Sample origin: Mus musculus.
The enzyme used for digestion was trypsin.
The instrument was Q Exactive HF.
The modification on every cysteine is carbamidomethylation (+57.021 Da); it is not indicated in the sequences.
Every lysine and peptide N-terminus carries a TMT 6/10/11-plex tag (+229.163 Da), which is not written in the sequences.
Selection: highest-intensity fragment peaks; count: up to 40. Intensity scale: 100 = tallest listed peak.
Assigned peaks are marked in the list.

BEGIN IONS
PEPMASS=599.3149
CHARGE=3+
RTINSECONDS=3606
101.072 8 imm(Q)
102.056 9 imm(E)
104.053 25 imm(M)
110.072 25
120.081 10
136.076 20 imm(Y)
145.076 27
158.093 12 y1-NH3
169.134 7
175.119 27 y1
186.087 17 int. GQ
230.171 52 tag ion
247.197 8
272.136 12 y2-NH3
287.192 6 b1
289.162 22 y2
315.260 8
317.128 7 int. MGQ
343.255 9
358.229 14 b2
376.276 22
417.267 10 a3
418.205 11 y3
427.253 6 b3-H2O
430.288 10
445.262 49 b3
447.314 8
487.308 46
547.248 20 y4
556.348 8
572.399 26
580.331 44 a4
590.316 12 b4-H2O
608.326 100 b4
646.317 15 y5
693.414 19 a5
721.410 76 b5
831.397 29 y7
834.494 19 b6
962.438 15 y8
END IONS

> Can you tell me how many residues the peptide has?
The peptide is 14 residues long.

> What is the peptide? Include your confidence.
* GASYLLMGQVEENR: 99%

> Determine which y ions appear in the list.
y1, y2, y3, y4, y5, y7 and y8.